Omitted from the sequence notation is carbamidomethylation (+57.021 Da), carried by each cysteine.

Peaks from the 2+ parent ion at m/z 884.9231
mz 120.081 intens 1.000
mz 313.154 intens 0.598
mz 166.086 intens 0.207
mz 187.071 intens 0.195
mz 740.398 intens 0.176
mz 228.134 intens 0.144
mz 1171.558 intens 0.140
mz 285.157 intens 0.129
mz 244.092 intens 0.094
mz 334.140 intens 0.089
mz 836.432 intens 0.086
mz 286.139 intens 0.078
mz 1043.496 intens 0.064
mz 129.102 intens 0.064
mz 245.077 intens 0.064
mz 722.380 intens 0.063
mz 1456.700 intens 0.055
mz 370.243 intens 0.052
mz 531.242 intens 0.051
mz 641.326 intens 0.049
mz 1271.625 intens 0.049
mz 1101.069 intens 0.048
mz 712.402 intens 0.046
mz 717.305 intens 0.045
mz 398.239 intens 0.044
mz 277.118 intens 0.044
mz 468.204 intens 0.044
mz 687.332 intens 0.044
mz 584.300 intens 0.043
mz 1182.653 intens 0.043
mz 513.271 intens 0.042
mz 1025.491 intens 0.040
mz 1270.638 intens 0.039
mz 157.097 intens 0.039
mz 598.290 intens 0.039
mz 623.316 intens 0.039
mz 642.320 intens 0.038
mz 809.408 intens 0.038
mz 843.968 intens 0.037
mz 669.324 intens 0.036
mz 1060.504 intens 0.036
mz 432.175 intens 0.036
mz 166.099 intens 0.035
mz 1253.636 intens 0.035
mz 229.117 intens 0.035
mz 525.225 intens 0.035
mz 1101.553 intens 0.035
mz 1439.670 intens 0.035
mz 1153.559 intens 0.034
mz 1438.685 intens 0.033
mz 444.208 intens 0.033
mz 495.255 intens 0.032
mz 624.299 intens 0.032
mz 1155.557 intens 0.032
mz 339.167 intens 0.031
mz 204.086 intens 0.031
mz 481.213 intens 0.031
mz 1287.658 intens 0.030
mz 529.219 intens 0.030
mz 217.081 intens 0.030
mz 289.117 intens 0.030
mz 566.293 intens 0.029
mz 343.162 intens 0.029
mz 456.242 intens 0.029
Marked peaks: y1+ 166.09, y2+ 313.15, y5+ 598.29, b2+ 228.13, b3+ 285.16, b4+ 398.24, b6+ 584.30, b7+ 641.33, b8+ 740.40, b11+ 1043.50, b12+ 1171.56, b13+ 1270.64, b15+ 1456.70, y4-H2O+ 481.21, b6-H2O+ 566.29, b7-H2O+ 623.32, b7-NH3+ 624.30, b8-H2O+ 722.38, b9-H2O+ 809.41, b11-H2O+ 1025.49, b12-H2O+ 1153.56, b15-H2O+ 1438.69, b15-NH3+ 1439.67, a4+ 370.24, a8+ 712.40, internal-GV-CO 129.10, internal-GV 157.10, internal-GE 187.07, internal-TD 217.08, internal-DQ 244.09, internal-EF 277.12, internal-EGV 286.14, internal-GEF 334.14, internal-DQV 343.16, internal-STDQ 432.18, internal-TDQV 444.21, immonium F 120.08
Ranked matches:
1) VQGLGEGVSTDQVGEFF: confident, 99%
PTMs: none | Elemental formula: C78H117N19O28 | Theoretical neutral mass: 1767.8315 Da | Matched intensity: 78% | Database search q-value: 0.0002 | From protein: TATA-binding protein-associated factor 2N (TAF15, Q92804) | Location: 238-254 | Protein's organism: Homo sapiens | Precursor neutral mass: 1767.832 Da | Order not shown by the fragments: V1-Q2, G5-E6, S9-D11, G14-E15

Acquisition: Organism(s): Homo sapiens. Conditions of this sample: strain: HEK 293T; extract: chymotrypsin digest. The proteins had been digested by chymotrypsin. Fragmentation: HCD; instrument: Q Exactive.